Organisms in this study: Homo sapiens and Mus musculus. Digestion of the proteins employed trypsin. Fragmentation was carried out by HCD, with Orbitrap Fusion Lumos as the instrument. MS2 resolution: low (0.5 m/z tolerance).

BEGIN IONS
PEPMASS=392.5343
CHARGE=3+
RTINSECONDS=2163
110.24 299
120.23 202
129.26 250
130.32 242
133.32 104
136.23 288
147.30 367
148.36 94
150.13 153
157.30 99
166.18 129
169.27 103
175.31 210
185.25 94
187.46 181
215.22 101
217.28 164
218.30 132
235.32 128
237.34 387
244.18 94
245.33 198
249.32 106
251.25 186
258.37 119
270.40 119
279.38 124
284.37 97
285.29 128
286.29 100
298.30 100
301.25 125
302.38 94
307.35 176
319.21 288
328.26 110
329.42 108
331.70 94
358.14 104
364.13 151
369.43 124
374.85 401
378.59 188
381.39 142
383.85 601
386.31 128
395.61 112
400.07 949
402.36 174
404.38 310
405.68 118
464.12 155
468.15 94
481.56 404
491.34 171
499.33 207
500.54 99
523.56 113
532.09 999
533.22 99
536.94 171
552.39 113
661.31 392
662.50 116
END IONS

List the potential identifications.
LTYHGLSPC(cam)K
Estimated probability: 99%

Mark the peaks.
imm. H (110.24), y1-H2O (129.26), imm. Y (136.23), y1 (147.30), b2 (215.22), y2 (307.35), y7 2+ (400.07), y3 (404.38), y8 2+ (481.56), y4 (491.34), y9 2+ (532.09)

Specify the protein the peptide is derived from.
E3 ubiquitin-protein ligase RNF14 (Rnf14, Q9JI90, Mus musculus), residues 343 to 352.

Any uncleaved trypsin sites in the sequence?
No site was missed.